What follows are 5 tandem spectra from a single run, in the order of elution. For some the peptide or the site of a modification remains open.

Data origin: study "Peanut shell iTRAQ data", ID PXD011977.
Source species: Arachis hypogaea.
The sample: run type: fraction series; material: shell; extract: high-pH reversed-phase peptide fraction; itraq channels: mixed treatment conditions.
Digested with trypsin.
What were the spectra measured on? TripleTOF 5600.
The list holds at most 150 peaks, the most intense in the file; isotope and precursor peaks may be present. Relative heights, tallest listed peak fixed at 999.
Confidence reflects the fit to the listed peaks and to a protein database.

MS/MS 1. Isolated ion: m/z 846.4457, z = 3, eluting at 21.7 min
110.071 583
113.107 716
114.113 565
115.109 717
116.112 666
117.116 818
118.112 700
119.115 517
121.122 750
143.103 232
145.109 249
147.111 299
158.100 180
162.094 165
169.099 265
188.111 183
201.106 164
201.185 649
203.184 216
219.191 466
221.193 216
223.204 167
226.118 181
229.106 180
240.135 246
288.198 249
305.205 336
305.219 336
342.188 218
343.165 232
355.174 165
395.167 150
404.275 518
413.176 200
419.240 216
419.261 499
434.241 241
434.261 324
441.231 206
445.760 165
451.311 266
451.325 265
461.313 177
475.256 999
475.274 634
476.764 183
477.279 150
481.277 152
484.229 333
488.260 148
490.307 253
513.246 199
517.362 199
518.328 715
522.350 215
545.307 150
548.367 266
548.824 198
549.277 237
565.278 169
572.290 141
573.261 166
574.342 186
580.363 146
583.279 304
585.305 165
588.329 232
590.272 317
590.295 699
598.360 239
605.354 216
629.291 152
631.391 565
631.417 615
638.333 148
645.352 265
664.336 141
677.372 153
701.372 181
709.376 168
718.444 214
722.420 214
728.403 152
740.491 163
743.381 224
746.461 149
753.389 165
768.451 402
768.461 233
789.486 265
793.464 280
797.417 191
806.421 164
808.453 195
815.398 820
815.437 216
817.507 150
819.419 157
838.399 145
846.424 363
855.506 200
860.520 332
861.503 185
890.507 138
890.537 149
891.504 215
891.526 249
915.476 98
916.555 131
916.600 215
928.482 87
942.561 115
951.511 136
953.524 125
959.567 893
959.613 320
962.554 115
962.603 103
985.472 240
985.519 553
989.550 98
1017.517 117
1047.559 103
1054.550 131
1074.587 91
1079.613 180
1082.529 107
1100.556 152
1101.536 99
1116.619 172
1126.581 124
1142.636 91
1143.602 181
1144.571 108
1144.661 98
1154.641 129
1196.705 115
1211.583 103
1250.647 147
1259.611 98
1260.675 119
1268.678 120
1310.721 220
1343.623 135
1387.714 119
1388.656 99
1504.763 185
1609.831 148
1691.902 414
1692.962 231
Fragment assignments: 475.256: y5, 590.295: y6 +N[+0.9840], 815.398: y8 +PQ, 928.482: y9 +L, 985.519: y10 +G, 419.261: b1 +[+304.2054]-N, 518.328: b2 +V, 631.417: b3 +L, 768.461: b4 +H, 548.824: b7^2 +LTN, 598.360: b8^2 +V, 1310.721: b9 +D, 1609.831: b12 +QNG, 572.290: y6-H2O, 573.261: y6-NH3, 1082.529: y11-NH3, 1079.613: b7-NH3, 343.165: VDQ internal, 110.071: H immonium, 113.107: reporter, 114.113: reporter, 115.109: reporter, 116.112: reporter, 117.116: reporter, 118.112: reporter, 119.115: reporter, 121.122: reporter
Peptide matches:
1. [+304.2054]-NVLHLTNVDQNGLPQN[+0.9840]GSVGR (0.98)
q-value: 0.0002

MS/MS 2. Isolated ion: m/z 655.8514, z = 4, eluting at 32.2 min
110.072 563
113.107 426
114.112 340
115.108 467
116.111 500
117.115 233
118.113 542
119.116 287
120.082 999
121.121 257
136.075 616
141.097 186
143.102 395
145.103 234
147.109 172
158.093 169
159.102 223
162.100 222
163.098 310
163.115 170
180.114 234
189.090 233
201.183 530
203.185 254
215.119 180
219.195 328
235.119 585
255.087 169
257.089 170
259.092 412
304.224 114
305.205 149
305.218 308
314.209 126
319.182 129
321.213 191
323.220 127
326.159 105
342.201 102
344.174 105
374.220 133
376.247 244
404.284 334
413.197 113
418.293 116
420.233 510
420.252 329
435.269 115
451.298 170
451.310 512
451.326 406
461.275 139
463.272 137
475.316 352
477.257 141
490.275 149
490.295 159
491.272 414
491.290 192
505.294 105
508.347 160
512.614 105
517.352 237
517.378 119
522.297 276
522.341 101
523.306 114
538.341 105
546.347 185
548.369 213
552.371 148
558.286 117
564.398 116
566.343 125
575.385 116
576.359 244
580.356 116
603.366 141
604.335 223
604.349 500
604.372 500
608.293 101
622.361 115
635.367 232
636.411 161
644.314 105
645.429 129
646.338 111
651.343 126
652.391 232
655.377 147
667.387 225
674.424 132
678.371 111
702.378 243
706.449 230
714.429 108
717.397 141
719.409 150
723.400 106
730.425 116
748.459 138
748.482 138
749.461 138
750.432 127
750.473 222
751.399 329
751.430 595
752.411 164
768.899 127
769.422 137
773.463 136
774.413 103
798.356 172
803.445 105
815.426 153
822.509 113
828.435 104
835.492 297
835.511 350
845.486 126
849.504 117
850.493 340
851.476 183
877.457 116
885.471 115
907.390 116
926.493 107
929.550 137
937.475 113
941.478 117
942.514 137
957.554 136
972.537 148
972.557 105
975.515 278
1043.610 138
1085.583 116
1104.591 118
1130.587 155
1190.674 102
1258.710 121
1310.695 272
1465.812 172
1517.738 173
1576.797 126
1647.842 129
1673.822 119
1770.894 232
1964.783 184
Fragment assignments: 522.297: y4, 748.482: y6 +II, 835.511: y7 +S, 972.557: y8 +H, 1043.610: y9 +A, 1258.710: y11 +TN, 768.899: y13^2 +YN[+0.9840], 1673.822: y14 +H, 1770.894: y15 +P, 420.233: b1 +[+304.2054]-N[+0.9840], 491.272: b2 +A, 604.372: b3 +L, 751.430: b4 +F, 850.493: b5 +V, 158.093: y1-NH3, 678.371: y12-H2O^2, 828.435: y14-H2O^2, 926.493: y16-H2O^2, 929.550: b6-H2O, 576.359: a3, 822.509: a5, 651.343: precursor-H2O^4, 1310.695: precursor^2, 314.209: SII internal, 461.275: IIYA internal, 110.072: H immonium, 136.075: Y immonium, 113.107: reporter, 114.112: reporter, 115.108: reporter, 116.111: reporter, 117.115: reporter, 118.113: reporter, 119.116: reporter, 121.121: reporter
Peptide matches:
1. [+304.2054]-N[+0.9840]ALFVPHYN[+0.9840]TNAHSIIYALR (0.50)
2. [+304.2054]-N[+0.9840]ALFVPHYNTN[+0.9840]AHSIIYALR (0.30)
3. [+304.2054]-N[+0.9840]ALFVPHYNTNAHSIIYALR picked at isotope +1 (0.20)

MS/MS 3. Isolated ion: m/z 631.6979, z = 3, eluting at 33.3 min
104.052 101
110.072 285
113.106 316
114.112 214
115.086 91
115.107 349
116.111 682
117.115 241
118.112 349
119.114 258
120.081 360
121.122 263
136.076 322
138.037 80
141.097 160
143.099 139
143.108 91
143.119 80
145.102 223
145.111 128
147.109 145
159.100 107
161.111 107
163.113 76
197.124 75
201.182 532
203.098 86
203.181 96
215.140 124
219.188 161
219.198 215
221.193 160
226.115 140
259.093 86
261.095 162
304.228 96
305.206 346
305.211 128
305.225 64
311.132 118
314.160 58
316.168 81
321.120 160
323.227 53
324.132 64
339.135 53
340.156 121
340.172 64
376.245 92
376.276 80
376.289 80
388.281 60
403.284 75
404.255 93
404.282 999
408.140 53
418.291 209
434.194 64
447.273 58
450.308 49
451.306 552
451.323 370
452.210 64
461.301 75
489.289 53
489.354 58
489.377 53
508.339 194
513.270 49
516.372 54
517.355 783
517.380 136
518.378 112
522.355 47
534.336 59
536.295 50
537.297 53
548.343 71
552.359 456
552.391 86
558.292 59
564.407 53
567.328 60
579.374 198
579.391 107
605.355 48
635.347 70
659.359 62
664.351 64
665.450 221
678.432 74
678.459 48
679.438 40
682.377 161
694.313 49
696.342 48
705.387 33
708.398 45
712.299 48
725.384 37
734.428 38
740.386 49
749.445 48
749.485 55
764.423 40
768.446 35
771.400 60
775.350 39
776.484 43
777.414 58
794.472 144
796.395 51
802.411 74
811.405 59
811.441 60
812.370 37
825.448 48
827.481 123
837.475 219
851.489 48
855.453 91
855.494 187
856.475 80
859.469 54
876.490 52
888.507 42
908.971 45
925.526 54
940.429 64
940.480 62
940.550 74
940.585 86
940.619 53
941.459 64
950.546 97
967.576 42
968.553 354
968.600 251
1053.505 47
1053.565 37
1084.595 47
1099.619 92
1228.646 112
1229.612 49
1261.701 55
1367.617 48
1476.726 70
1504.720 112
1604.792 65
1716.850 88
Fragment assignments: 451.323: y1 +K[+304.2054], 552.359: y2 +T, 665.450: y3 +I, 925.526: y5 +ME, 404.282: b1 +[+304.2054]-V, 517.355: b2 +L, 768.446: b5 +PD[-18.0106]G, 855.494: b6 +S, 968.553: b7 +L, 1099.619: b8 +M, 1228.646: b9 +E, 776.484: y4-H2O, 1261.701: y9-H2O, 837.475: b6-H2O, 950.546: b7-H2O, 376.289: a1, 489.377: a2, 452.210: PD[-18.0106]GSL internal, 104.052: M immonium, 305.211: intact tag, 113.106: reporter, 114.112: reporter, 115.107: reporter, 116.111: reporter, 117.115: reporter, 118.112: reporter, 119.114: reporter, 121.122: reporter
Peptide matches:
1. [+304.2054]-VLPD[-18.0106]GSLMEITK[+304.2054] (0.70)
2. [+304.2054]-VLPDGS[-18.0106]LMEITK[+304.2054] (0.20)
3. other (0.10)
The doubt is over which residue is modified.

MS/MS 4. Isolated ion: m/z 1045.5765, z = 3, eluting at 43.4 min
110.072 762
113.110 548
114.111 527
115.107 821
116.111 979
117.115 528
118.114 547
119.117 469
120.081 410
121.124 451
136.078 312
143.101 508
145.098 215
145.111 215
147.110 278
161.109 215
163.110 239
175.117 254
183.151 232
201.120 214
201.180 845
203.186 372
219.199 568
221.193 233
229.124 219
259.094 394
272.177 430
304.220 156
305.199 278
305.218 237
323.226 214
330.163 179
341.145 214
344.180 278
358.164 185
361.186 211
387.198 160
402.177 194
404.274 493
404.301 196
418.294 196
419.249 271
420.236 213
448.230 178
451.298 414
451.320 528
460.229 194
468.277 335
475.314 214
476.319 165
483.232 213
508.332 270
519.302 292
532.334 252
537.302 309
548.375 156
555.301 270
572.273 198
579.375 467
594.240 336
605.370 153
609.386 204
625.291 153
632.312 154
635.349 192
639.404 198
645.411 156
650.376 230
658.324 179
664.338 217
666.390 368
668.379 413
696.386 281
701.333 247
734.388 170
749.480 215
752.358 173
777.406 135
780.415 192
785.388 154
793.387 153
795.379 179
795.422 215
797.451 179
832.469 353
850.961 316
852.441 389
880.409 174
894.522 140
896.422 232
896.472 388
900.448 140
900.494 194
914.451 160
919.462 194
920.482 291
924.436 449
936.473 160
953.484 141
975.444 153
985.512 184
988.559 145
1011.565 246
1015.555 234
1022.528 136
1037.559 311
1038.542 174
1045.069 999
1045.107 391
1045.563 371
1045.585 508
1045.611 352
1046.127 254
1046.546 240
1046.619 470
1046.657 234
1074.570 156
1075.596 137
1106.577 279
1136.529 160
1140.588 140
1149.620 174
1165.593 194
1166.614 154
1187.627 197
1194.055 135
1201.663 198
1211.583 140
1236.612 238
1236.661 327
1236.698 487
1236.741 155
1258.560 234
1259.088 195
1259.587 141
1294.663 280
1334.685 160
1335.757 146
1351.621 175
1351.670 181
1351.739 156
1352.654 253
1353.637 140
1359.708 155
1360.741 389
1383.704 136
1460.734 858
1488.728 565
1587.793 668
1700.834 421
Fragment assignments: 451.320: y1 +K[+304.2054], 508.332: y2 +G, 579.375: y3 +A, 749.480: y5 +AV, 1011.565: y7 +N[+0.9840]F, 1236.698: y9 +PQ, 1335.757: y10 +V, 668.379: y10^2, 404.274: b1 +[+304.2054]-V, 795.422: b4 +FDE, 1037.559: b6 +EL, 1165.593: b7 +Q, 1294.663: b8 +E, 1351.670: b9 +G, 1488.728: b10 +H, 1587.793: b11 +V, 900.494: b13^2 +LV, 777.406: b4-H2O, 785.388: b11-H2O^2, 1460.734: a10, 1045.563: precursor^3, 341.145: PQN[+0.9840] internal, 658.324: PQN[+0.9840]FAV internal, 110.072: H immonium, 113.110: reporter, 114.111: reporter, 115.107: reporter, 116.111: reporter, 117.115: reporter, 118.114: reporter, 119.117: reporter
Peptide matches:
1. [+304.2054]-VFDEELQEGHVLVVPQN[+0.9840]FAVAGK[+304.2054] (0.85)
2. [+304.2054]-VFDEELQEGHVLVVPQ[+0.9840]NFAVAGK[+304.2054] (0.05)
The doubt is over which residue is modified.
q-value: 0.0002

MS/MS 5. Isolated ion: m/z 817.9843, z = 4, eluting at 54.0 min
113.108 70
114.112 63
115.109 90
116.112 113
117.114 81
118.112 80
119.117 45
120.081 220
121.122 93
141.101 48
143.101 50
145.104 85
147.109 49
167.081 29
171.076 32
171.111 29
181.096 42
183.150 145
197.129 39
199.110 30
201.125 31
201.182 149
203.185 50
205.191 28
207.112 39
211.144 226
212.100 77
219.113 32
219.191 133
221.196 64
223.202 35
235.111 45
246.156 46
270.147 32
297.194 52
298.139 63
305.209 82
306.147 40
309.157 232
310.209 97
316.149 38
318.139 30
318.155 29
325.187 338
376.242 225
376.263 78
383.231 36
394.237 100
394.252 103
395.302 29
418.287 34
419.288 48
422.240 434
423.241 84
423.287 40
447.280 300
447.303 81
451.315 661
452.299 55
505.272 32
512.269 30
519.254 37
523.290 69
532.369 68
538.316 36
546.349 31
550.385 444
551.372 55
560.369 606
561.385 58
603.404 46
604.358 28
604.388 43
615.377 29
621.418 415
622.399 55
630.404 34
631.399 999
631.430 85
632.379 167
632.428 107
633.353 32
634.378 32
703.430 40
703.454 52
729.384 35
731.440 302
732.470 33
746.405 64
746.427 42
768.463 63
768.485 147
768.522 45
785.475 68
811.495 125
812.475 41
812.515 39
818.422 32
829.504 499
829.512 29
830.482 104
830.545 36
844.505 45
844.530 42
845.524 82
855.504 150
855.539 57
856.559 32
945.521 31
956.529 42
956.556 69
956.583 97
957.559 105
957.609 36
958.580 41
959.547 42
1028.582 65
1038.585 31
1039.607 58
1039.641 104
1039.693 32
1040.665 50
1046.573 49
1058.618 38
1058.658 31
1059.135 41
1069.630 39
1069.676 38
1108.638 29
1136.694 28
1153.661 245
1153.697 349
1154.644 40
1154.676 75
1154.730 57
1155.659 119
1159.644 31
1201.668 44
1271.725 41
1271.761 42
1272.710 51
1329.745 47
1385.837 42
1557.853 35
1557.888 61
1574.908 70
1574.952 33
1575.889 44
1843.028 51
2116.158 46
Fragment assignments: 451.315: y1 +K[+304.2054], 550.385: y2 +V, 621.418: y3 +A, 768.485: y4 +F, 855.539: y5 +S, 956.583: y6 +T, 1069.676: y7 +I, 1271.725: y9 +N[+0.9840]S, 376.242: b1 +[+304.2054]-A, 447.280: b2 +A, 560.369: b3 +L, 631.399: b4 +A, 829.504: b6 +PT, 1039.641: b8 +PL, 1153.697: b9 +N, 1574.908: b13, 604.388: y3-NH3, 811.495: b6-H2O, 1557.888: b13-NH3, 419.288: a2, 532.369: a3, 171.111: AV internal, 183.150: PL-CO internal, 211.144: PL internal, 212.100: NP internal, 219.113: FA internal, 298.139: LN[+0.9840]S-H2O internal, 310.209: PLV internal, 316.149: LN[+0.9840]S internal, 325.187: PLN internal, 422.240: PLNP internal, 305.209: intact tag, 113.108: reporter, 114.112: reporter, 115.109: reporter, 116.112: reporter, 117.114: reporter, 118.112: reporter, 119.117: reporter, 121.122: reporter, 423.241: PLNP internal iso1
Peptide matches:
1. [+304.2054]-AALAPTPLNPPNLPLVLN[+0.9840]SITSFAVK[+304.2054] picked at isotope +1 (0.55)
2. [+304.2054]-AALAPTPLNPPN[+0.9840]LPLVLN[+0.9840]SITSFAVK[+304.2054] (0.20)
3. [+304.2054]-AALAPTPLNPPN[+0.9840]LPLVLNSITSFAVK[+304.2054] picked at isotope +1 (0.10)
4. other (0.15)
A deamidated peptide is hard to tell from a heavier isotope of the unmodified one.
Taxon: Arachis hypogaea